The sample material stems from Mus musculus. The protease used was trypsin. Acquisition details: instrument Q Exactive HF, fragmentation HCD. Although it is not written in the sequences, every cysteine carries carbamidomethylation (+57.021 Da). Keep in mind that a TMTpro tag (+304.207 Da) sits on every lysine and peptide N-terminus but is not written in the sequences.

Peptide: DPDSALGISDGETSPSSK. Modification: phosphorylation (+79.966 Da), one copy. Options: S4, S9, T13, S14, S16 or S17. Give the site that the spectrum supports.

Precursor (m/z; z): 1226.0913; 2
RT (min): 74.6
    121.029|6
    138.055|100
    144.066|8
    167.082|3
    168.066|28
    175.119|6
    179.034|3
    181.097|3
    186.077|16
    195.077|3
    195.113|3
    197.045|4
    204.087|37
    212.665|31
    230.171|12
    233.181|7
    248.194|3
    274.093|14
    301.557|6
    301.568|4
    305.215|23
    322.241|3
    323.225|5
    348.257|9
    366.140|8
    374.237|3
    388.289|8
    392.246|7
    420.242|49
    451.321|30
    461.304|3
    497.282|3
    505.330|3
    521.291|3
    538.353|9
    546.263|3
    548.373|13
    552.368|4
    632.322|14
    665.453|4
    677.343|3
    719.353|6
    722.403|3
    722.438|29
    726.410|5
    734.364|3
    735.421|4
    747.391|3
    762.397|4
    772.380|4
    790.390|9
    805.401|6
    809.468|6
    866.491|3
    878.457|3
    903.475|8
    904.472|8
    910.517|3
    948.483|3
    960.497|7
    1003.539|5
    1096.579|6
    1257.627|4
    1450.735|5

S9 carries the modification: DPDSALGIS[Phospho]DGETSPSSK. y6 at 910.517 and y8 at 1096.579 can be explained by S9 but not by T13. S9, not S4, is consistent with b5 at 790.390, b6 at 903.475 and b7 at 960.497. Looking at y5 at 809.468, y6 at 910.517 and y8 at 1096.579, the match is with S9, not with S14.

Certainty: firm, 99%
Interpreted peaks:
mz,ion
451.321,y1
538.353,y2
722.438,y4
809.468,y5
910.517,y6
1096.579,y8
420.242,b1
632.322,b3
719.353,b4
790.390,b5
903.475,b6
960.497,b7
1450.735,y12-H3PO4
772.380,b5-H2O
1257.627,b10-H3PO4
392.246,a1
762.397,a5
305.215,tag ion
904.472,b6+i